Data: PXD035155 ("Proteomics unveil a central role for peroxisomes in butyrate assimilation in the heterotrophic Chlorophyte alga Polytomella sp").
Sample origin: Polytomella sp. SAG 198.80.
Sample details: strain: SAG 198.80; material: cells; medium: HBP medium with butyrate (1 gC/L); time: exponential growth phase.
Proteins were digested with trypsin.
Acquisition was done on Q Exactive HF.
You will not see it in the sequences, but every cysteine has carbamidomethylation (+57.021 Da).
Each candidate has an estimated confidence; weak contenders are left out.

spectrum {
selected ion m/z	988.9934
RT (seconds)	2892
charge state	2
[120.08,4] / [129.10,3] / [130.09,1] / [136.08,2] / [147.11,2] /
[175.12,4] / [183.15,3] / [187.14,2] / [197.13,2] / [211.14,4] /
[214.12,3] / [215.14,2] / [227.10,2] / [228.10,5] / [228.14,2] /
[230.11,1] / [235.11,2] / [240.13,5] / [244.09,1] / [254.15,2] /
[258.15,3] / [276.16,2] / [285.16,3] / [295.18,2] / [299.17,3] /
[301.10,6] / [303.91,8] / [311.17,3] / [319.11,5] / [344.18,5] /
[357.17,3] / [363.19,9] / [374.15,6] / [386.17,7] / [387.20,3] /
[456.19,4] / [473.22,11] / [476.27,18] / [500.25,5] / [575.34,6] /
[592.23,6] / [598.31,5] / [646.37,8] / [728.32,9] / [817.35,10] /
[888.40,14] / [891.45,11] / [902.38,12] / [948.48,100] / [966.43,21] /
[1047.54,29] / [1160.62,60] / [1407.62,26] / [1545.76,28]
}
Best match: GCTIGDNVLVGMNAVISEK
Confidence: almost certain
Next best: none found
PTMs: only the fixed ones
Elemental formula: C82H141N23O29S2
Share of listed intensity explained: 59%
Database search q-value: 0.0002
Source protein: Uncharacterized protein (PPAR00522_LOCUS17385, A0A7S0VIV4)
Position in protein: 133-151
Precursor neutral mass: 1975.972 Da
Labelled peaks:
147.11: y1
276.16: y2
363.19: y3
476.27: y4
575.34: y5
646.37: y6
891.45: y8
948.48: y9
1047.54: y10
1160.62: y11
319.11: b3
817.35: b8
129.10: y1-H2O
130.09: y1-NH3
258.15: y2-H2O
301.10: b3-H2O
187.14: internal TI-CO
197.13: internal TI-H2O
214.12: internal NV
215.14: internal TI
285.16: internal NAV
374.15: internal GMNA
386.17: internal GDNV